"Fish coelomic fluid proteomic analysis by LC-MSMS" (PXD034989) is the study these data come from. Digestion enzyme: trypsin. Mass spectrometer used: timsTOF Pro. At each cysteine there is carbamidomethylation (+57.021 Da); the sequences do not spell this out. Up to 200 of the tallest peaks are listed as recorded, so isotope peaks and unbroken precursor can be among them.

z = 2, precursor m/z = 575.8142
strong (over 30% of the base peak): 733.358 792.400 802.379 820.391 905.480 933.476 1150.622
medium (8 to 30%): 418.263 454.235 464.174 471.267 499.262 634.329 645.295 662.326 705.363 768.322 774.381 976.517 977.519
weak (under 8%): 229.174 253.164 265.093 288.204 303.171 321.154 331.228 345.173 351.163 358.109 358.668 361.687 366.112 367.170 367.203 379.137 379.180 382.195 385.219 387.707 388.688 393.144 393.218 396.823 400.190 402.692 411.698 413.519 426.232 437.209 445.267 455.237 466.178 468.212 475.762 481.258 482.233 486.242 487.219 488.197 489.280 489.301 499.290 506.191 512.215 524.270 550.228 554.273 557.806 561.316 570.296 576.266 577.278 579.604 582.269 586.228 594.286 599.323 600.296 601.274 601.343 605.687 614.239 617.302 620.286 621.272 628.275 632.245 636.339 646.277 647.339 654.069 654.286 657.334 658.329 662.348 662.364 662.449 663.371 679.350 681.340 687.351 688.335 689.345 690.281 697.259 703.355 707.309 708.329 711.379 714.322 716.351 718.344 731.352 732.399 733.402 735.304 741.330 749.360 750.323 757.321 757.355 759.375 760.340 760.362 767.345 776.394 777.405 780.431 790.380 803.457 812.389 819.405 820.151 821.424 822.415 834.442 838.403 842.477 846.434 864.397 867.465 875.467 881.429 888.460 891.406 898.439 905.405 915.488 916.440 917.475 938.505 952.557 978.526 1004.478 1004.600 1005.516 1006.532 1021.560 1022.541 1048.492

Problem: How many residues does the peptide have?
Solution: A total of 10 residues.

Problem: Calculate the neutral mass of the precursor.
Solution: Applying (m/z − 1.00728) × 2 yields 1149.614 Da.

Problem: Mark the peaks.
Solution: y3 331.228; y4 418.263; y5 489.301; y8 881.429; b3 385.219; b4 499.262; b5 662.326; b6 733.358; b7 820.391; b8 933.476; y8-NH3 864.397; b2-NH3 253.164; b3-H2O 367.203; b4-H2O 481.258; b4-NH3 482.233; b5-NH3 645.295; b6-NH3^2 358.668; b7-H2O 802.379; b8-NH3 916.440; a4 471.267; a5 634.329; a6 705.363; a7 792.400; a8 905.480; parent 1150.622; internal DNYA 464.174

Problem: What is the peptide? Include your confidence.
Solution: LRDNYASLAK [99%]